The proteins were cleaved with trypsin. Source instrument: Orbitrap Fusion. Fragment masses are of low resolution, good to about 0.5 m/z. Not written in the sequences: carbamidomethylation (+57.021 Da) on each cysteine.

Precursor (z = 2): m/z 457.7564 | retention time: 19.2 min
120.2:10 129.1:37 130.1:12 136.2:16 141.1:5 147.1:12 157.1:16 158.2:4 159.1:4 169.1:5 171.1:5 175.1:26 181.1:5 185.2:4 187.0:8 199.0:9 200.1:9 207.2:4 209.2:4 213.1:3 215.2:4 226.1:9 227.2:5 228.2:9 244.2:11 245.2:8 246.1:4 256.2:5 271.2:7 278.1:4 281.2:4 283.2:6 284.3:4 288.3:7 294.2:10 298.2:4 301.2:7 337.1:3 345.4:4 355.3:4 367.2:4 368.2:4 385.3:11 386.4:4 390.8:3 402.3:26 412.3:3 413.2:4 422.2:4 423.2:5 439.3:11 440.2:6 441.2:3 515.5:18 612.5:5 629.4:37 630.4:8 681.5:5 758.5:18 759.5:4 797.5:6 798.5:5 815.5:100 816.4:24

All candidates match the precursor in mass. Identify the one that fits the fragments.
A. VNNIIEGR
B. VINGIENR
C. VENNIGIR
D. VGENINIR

Which one? D, VGENINIR.

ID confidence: 0.99
Assigned peaks: 815.5 = y7 | 629.4 = y5 | 129.1 = a2 | 175.1 = y1 | 402.3 = y3 | 816.4 = y7 isotope | 758.5 = y6 | 515.5 = y4 | 157.1 = b2 | 385.3 = y3-17 | 630.4 = y5 isotope | 288.3 = y2 | 271.2 = y2-17 | 797.5 = y7-18 | 612.5 = y5-17 | 759.5 = y6 isotope